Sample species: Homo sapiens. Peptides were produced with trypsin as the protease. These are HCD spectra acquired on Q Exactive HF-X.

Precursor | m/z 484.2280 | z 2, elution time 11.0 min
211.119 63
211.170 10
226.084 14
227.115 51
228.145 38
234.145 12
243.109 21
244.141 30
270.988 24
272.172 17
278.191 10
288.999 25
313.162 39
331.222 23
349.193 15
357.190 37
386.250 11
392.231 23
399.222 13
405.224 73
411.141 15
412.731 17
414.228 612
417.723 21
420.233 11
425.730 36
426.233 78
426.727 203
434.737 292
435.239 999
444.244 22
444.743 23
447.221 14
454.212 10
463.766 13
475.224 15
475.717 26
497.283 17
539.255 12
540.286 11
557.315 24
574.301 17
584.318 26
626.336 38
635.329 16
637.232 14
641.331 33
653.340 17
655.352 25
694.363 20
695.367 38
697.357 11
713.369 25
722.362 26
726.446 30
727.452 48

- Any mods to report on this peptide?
  Yes, phosphorylation on S3.

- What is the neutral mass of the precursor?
  966.441 Da. Working: subtract the proton mass 1.00728 from the m/z, then multiply by 2.

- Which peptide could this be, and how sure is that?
    SRS[Phospho]PERR 95%

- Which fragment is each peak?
  227.115 -> b2-NH3; 244.141 -> b2; 313.162 -> b3-H3PO4; 331.222 -> y2; 411.141 -> b3; 435.239 -> precursor-H3PO4^2; 475.224 -> precursor-H2O^2; 475.717 -> precursor-NH3^2; 539.255 -> b5-H3PO4; 540.286 -> y4-NH3; 557.315 -> y4; 626.336 -> y5-H3PO4; 637.232 -> b5; 695.367 -> b6-H3PO4

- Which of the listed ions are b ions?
  b2, b3 and b5.